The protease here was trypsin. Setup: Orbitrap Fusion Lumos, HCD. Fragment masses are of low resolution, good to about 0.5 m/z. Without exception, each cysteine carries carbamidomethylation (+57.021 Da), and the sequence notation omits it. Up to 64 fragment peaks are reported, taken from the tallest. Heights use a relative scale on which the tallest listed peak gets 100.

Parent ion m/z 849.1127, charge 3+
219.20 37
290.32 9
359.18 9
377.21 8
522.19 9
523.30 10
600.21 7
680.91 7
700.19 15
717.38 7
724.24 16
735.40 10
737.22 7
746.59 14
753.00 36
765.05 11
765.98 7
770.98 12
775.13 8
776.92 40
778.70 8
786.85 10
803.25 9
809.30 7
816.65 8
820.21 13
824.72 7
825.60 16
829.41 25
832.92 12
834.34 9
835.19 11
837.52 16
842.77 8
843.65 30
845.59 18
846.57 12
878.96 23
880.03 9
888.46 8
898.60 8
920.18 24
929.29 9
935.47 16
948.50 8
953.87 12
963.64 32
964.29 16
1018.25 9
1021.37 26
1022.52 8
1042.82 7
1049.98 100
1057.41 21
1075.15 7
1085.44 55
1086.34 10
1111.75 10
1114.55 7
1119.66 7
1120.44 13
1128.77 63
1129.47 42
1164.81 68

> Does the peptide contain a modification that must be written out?
Negative.

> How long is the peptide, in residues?
Number of residues: 24.

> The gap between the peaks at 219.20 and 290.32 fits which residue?
For a gap of 71.12, the match is alanine (A), with residue mass 71.04.

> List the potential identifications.
AFASAGDGLVELRKIEAAEEIAER
Probability: 99%
Other contenders: none

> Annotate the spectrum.
- 219.20: b2
- 290.32: b3
- 359.18: b4-H2O
- 377.21: b4
- 600.21: y5-NH3
- 700.19: y19^3+ or b14-NH3^2+
- 753.00: y21^3+
- 825.60: y23^3+
- 829.41: b16^2+ or y14^2+
- 878.96: y15^2+
- 888.46: y8
- 935.47: y16^2+
- 963.64: y17^2+
- 1021.37: y18^2+
- 1049.98: y19^2+
- 1085.44: y20^2+
- 1119.66: y21-H2O^2+
- 1128.77: y21^2+

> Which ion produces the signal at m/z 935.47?
m/z 935.47 is assigned as y16^2+, that is, the last 16 residues (LVELRKIEAAEEIAER), charge 2+.

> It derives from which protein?
Mitochondrial prohibitin complex protein 1 (phb-1, Q9BKU4), residues 230 to 253.